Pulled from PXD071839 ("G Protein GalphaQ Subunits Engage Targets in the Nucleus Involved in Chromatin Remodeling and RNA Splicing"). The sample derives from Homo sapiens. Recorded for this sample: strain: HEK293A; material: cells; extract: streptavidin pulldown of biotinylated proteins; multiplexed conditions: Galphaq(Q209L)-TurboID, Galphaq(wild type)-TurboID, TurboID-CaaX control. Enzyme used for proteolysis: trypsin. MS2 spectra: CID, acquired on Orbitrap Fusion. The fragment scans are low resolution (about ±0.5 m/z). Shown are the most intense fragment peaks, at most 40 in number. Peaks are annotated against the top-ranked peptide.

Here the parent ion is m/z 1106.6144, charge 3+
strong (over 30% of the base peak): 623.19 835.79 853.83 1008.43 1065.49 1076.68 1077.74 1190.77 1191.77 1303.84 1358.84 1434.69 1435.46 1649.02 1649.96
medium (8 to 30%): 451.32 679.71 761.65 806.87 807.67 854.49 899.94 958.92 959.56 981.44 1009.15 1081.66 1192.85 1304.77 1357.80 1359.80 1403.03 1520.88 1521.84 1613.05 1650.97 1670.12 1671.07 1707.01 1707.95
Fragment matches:
y1+ +K(+304.21) 451.32
y6+ 1076.68
y7+ +N 1190.77
y8+ +L 1303.84
y9+ +V 1403.03
y11+ +PI 1613.05
y11++ 806.87
y12+ +G 1670.12
y12++ 835.79
y13++ +Q 899.94
y14++ +Y 981.44
b6+ 1081.66
b8+ +YL 1357.80
b8++ 679.71
b9+ +Y 1520.88
b10+ +Q 1649.02
b11++ +G 853.83
b13++ +PI 958.92
b14++ +V 1008.43
b21++ 1434.69
y6+ M+1 1077.74
y7+ M+1 1191.77
y8+ M+1 1304.77
b9+ M+1 1521.84
b10+ M+1 1649.96
Best match: (+304.21)-FPQYLQYLYQGPIVLNPWDQVK(+304.21) (0.90)
Formula: C148[13C]14H239N31[15N]4O39; Intensity explained: 72%; Bond coverage: 10 of 21; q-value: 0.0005; Taxon: Bos taurus